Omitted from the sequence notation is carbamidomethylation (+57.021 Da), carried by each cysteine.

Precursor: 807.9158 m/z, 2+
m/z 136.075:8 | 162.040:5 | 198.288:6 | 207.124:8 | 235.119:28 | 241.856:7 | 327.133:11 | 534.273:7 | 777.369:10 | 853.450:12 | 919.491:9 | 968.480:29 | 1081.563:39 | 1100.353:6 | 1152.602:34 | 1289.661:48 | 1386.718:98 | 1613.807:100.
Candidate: DLPHALDEHGLIER
Chance of being right: 90%
Modified residues: none
Elemental formula: C70H111N21O23
Monoisotopic mass: 1613.8162 Da
Matched intensity: 65%
Cleavages seen: 6 of 13
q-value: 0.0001
Order taken from the database: D1-L2, E8-R14
Fragment matches:
mz,ion
207.124,internal-PH-CO
235.119,internal-PH
534.273,b5
853.450,y7
968.480,y8
1081.563,y9
1152.602,y10
1289.661,y11
1386.718,y12

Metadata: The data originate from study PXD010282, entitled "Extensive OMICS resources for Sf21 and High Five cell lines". Species in the dataset: Spodoptera frugiperda and Trichoplusia ni. The sample: strain: High Five; material: cells; extract: tryptic peptides, high pH reversed-phase prefractionated; method: MaxQuant Andromeda peak list, HCD FTMS. The digest was prepared with trypsin. Charge deconvolution was applied to those fragments whose charge was readable.